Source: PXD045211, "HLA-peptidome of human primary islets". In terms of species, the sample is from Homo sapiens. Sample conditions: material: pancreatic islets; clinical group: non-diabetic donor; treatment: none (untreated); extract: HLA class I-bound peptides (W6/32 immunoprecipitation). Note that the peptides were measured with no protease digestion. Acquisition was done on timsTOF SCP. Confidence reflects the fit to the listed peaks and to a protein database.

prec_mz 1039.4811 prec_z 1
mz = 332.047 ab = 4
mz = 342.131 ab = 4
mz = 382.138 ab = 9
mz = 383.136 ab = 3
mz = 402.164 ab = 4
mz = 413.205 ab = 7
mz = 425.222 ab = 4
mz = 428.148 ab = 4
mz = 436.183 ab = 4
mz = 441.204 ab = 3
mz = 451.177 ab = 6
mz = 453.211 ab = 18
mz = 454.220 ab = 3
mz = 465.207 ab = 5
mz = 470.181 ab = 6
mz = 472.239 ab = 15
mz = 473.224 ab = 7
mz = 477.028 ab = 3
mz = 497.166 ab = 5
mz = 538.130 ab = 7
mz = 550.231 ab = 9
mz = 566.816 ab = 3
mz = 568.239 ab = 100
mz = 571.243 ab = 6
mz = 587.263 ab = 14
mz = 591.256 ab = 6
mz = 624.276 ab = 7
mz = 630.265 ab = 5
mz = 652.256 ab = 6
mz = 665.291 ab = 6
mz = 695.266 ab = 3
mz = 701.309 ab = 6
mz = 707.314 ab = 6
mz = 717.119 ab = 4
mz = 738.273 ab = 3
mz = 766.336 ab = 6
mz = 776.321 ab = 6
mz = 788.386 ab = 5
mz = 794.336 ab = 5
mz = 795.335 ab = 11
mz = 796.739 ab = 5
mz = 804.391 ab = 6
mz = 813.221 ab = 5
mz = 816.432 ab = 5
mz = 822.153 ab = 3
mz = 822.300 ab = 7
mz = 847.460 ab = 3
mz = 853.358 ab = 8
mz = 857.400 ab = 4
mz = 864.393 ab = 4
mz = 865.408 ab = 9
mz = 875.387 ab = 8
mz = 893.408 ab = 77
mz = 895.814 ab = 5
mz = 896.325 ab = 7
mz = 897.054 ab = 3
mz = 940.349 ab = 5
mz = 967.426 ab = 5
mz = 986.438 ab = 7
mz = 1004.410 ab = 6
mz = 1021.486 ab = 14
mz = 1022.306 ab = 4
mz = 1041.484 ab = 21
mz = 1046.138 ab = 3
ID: VSHEDPEVQ
Certainty: 99%
Not ruled out: none close
PTMs: none; Formula: C43H66N12O18; Calculated monoisotopic mass: 1038.4618 Da; Backbone bonds with an ion: 6 of 8; Precursor neutral mass: 1038.474 Da; Order not shown by the fragments: V1-S2, H3-E4
Fragment matches:
568.24,b5
893.41,b8
453.21,b4
472.24,y4
1021.49,precursor-H2O
587.26,y5
550.23,b5-H2O
382.14,int. HED
865.41,a8
853.36,y7
875.39,b8-H2O
776.32,b7-H2O
766.34,a7
665.29,b6
794.34,b7
342.13,int. EDP
425.22,a4
441.20,int. DPEV
383.14,int. HED M+1
454.22,y4-H2O